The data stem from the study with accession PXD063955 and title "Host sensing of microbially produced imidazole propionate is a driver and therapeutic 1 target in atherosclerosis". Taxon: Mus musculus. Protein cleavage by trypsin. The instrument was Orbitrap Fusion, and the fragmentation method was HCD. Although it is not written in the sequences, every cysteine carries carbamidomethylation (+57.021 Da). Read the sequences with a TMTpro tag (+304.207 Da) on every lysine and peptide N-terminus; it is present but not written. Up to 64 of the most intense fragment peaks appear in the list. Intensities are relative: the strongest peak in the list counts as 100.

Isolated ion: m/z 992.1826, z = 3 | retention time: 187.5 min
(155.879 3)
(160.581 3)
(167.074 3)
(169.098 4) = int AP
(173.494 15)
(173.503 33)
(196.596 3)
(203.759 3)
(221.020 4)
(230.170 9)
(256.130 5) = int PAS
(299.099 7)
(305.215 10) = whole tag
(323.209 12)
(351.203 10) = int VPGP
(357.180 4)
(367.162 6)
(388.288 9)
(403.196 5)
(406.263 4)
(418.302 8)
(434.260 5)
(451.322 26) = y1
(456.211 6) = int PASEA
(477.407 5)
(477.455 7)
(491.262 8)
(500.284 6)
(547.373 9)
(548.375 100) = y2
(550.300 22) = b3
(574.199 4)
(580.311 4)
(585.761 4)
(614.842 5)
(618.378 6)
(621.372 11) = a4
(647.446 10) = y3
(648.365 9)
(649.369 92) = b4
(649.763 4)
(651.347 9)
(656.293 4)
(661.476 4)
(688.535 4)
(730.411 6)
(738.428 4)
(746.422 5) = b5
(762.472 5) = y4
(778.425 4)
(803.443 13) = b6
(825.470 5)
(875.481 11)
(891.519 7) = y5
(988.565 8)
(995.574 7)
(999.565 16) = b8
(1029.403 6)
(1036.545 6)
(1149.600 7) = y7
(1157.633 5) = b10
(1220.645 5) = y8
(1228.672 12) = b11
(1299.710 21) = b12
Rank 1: GGMVPGPVSAAAPASEAAEEEDVPK
Posterior probability: 99%
Molecular formula: C116[13C]14H210N28[15N]4O44S
Monoisotopic mass: 2973.5250 Da
Intensity explained: 58%
Taxon: Mus musculus
Cleavage: one end was not made by the enzyme